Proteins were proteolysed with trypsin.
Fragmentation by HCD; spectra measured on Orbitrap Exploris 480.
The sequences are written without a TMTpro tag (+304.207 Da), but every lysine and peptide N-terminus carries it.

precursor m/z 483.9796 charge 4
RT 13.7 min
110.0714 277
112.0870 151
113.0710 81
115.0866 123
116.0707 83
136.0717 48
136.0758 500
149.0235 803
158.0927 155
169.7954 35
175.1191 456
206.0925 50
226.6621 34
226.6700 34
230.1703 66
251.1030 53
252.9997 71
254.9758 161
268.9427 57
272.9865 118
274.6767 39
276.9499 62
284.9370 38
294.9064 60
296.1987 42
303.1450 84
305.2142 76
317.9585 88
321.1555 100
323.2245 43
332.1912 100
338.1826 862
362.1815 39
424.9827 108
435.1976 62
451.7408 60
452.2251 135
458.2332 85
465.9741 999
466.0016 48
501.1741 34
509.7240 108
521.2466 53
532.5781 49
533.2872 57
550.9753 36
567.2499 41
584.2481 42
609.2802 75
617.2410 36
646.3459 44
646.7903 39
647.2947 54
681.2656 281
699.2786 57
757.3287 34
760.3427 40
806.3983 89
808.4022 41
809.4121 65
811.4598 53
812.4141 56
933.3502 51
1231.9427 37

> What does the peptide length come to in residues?
It contains 12 residues.

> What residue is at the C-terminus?
Arginine, R.

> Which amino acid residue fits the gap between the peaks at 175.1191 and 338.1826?
The residue mass of tyrosine (Y) is 163.0633, which matches the gap of 163.0635.

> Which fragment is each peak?
175.1191 → y1 +R
338.1826 → y2 +Y
584.2481 → y4 +MD
699.2786 → y5 +D
509.7240 → y7^2+ +YR
274.6767 → b2^2+ +SR
332.1912 → b3^2+ +D
458.2332 → b5^2+ +HD
532.5781 → b10^3+
158.0927 → y1-NH3
321.1555 → y2-NH3
435.1976 → y3-H2O
681.2656 → y5-H2O
646.3459 → b3-NH3
110.0714 → immonium H
112.0870 → immonium R-NH3
136.0758 → immonium Y
305.2142 → tag ion

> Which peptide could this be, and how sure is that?
SRDHDYRDMDYR
Match confidence: 99%

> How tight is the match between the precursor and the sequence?
The calculated m/z equals 483.9790; accordingly, the error equals +1.2 ppm.

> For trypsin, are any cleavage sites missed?
Missed cleavages: 2; C-terminal to R2 and R7.

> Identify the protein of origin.
RNA-binding protein 10 (RBM10, P98175), residues 31 to 42.